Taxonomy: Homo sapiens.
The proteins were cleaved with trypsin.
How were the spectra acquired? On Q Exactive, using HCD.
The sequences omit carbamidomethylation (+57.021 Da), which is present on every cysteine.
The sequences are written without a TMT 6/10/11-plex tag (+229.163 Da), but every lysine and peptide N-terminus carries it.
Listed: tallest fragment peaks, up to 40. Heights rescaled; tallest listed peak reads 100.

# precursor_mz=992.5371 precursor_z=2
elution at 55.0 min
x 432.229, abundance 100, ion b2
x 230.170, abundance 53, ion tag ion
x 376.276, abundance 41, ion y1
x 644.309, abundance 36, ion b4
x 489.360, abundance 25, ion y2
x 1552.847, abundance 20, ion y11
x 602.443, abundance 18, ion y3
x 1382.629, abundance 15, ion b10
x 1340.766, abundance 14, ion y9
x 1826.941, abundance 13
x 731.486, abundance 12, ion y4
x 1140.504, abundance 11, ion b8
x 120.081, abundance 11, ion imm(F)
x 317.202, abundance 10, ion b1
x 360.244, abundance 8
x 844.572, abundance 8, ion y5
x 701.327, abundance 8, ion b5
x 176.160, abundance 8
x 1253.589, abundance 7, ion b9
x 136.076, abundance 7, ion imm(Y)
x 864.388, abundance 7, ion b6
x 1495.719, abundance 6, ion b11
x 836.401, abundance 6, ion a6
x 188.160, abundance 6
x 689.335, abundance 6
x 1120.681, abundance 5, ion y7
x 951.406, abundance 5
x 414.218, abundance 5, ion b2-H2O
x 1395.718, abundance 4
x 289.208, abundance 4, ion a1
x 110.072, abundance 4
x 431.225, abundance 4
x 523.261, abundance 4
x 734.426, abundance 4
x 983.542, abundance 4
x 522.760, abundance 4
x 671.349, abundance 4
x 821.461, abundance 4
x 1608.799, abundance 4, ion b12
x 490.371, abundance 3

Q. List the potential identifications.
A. SDPDGYEFLEILK
Assignment confidence: secure, 99%
Competing matches: none found

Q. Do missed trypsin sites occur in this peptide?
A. None present.

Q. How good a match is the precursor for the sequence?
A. The error is -0.5 ppm relative to the theoretical m/z of 992.5376.

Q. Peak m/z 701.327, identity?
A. The peak at m/z 701.327 is the ion b5, which here means the first 5 residues (SDPDG), charge 1+.

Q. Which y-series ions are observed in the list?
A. y1, y2, y3, y4, y5, y7, y9 and y11.